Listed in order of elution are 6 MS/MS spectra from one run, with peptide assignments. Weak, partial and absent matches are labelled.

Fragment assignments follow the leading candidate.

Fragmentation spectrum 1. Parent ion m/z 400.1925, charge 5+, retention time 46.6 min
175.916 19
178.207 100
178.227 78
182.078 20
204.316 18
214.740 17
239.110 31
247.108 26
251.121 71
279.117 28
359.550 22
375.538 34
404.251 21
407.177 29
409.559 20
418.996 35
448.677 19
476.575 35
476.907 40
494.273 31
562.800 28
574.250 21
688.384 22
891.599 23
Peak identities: 404.251: y(4), 688.384: y(6) +FH, 494.273: y(8)^2 +GK[GG], 562.800: y(9)^2 +H, 375.538: y(9)^3, 476.575: y(12)^3 +DST, 279.117: b(2) +MF, 407.177: b(3) +Q, 251.121: a(2), 476.907: y(12)^3 M+1
Suggested sequence: MFQYDSTHGK[GG]FHGTVK
Estimated probability: 90%
Lower-ranked matches: none in contention

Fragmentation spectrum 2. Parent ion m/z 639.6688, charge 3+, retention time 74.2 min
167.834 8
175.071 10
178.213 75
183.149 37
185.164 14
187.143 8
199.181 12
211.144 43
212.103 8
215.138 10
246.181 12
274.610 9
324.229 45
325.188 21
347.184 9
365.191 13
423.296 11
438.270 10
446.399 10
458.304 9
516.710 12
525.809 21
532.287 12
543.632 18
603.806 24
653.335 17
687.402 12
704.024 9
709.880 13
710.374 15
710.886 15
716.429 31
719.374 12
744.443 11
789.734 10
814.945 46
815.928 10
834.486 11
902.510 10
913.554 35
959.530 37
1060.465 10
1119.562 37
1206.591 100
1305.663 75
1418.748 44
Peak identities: 246.181: y(2) +VK, 716.429: y(5) +DK[GG]L, 902.510: y(6) +W, 959.530: y(7) +G, 1119.562: y(8) +C[Carbamidomethyl], 1206.591: y(9) +S, 603.806: y(9)^2, 1305.663: y(10) +V, 653.335: y(10)^2, 1418.748: y(11) +I, 709.880: y(11)^2, 814.945: y(13)^2 +PI, 543.632: y(13)^3, 175.071: b(2) +SS, 183.149: int. PI-CO, 211.144: int. PI, 212.103: int. NP, 324.229: int. PII, 325.188: int. NPI, 423.296: int. PIIV, 438.270: int. NPII
Suggested sequence: SSNPIIVSC[Carbamidomethyl]GWDK[GG]LVK
Estimated probability: 80%
Lower-ranked matches: SSNPIIVSC[Carbamidomethyl]GWDKLVK[GG] - 15%

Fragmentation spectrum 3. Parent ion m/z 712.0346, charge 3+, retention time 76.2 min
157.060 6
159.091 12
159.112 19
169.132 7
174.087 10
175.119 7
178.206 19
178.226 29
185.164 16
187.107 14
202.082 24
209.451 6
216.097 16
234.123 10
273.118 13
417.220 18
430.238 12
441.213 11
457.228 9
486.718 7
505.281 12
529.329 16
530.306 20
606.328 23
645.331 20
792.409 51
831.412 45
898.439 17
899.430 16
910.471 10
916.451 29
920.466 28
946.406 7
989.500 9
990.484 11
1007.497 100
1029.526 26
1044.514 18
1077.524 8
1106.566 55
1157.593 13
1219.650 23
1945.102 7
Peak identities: 175.119: y(1) +R, 417.220: y(4) +GGQ, 530.306: y(5) +I, 645.331: y(6) +D, 831.412: y(7) +W, 1044.514: y(9) +NV, 1157.593: y(10) +L, 187.107: b(2) +SV, 457.228: y(8)-NH3^2, 159.112: a(2), 273.118: int. SQG, 159.091: W immonium
Suggested sequence: SVQSQGFK[GG]LNVWDIGGQR via the M+1 peak
Estimated probability: 90%
Lower-ranked matches: none in contention

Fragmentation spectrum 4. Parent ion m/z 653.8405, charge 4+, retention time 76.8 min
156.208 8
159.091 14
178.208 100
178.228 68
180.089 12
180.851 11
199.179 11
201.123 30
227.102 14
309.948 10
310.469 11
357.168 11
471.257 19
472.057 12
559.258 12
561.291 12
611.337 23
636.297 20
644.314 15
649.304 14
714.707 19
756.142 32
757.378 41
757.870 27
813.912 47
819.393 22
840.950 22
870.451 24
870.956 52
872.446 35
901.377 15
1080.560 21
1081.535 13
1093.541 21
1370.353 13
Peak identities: 649.304: y(5), 901.377: y(7) +HD, 636.297: y(10)^2 +KIE, 757.378: y(12)^2 +LE, 813.912: y(13)^2 +L, 870.451: y(14)^2 +L, 471.257: b(3) +DLK[GG], 872.446: b(7), 201.123: a(2), 870.956: y(14)^2 M+1
Suggested sequence: DLK[GG]SSNILLLEKIEHDDIC[Carbamidomethyl]NK via the M+1 peak
Estimated probability: 90%
Lower-ranked matches: none in contention

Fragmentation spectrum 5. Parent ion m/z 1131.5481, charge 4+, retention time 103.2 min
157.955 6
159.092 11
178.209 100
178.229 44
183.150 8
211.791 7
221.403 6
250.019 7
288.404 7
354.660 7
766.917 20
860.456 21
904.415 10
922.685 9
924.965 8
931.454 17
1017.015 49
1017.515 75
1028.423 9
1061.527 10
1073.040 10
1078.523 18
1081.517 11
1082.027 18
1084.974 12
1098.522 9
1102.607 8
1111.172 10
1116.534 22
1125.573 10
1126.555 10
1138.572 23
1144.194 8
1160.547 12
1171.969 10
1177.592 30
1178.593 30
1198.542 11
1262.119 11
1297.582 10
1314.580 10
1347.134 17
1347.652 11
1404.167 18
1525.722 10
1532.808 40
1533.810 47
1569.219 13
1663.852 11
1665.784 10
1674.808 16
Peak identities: no assignments
Suggested sequence: no confident match

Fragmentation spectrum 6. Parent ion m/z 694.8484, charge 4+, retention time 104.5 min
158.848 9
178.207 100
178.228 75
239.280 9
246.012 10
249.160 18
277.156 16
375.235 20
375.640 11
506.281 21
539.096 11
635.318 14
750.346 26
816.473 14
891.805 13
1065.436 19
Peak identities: 375.235: y(3) +LSR, 506.281: y(4) +M, 635.318: y(5) +E, 750.346: y(6) +D, 277.156: b(2) +YL, 249.160: a(2)
Suggested sequence: YLSPK[GG]YIK[GG]MFVLDEADEMLSR
Estimated probability: 35%
Lower-ranked matches: none in contention

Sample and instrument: The sample was sourced from Homo sapiens. Experimental condition: strain: HEK293T; material: cells; genotype: mysterin RING finger mutant (H4014N) overexpression; extract: K-ε-GG ubiquitin remnant peptide enrichment. Protein cleavage by trypsin. Acquired on Orbitrap Fusion Lumos with HCD.